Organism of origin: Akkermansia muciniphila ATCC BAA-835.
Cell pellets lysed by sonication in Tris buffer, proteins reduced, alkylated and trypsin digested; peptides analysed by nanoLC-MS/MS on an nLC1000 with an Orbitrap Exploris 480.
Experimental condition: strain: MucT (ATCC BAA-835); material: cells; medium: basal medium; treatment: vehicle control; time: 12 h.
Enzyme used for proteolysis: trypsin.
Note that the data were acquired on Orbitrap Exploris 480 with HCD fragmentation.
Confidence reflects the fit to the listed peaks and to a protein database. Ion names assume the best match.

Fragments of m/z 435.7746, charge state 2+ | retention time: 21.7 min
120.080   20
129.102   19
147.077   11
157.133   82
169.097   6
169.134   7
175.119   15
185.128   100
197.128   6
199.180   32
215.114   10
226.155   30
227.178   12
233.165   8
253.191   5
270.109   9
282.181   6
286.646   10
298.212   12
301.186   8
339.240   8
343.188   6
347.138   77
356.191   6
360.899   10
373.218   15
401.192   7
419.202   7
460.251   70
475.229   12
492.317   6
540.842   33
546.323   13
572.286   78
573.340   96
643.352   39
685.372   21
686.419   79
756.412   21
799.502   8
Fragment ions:
175.12,y1
373.22,y3
460.25,y4
573.34,y5
686.42,y6
799.50,y7
185.13,b2
298.21,b3
356.19,y3-NH3
157.13,a2
Best hit: ALILSPTR (0.99)
Modified residues: none; Calculated monoisotopic mass: 869.5335 Da; Error: +1.4 ppm; Bond coverage: 6 of 7; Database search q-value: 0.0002; Source protein: DEAD-box ATP-dependent RNA helicase RhpA (Amuc_0015, B2UL73); Observed mass: 869.535 Da